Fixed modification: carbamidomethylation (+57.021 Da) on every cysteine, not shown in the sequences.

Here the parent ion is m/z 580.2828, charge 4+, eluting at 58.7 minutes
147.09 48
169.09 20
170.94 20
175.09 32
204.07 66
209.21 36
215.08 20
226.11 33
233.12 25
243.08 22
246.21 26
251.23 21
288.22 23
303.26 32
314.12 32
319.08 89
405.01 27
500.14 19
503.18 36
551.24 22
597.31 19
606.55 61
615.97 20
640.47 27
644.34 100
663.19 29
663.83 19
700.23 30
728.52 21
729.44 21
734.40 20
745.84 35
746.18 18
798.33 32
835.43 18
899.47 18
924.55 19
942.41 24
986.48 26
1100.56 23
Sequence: VNKDNEEFLESNKMHAIN[+0.9840]GK [90%]
Modified residues: deamidation on N18; Share of listed intensity explained: 41%; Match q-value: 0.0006; Protein: Ceruloplasmin (Cp, Q61147); Protein positions: 940-959; Protein's organism: Mus musculus; Precursor neutral mass: 2317.102 Da
Marked peaks:
147.09 y1
204.07 y2
319.08 y3
503.18 y5
899.47 y8
1100.56 y10
551.24 y10²⁺
745.84 y13²⁺
700.23 b6
644.34 b11-H2O²⁺
314.12 a3

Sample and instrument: The biological material was derived from Mus musculus. Proteolysis: trypsin. Fragments were measured at unit resolution, so match them within 0.5 m/z.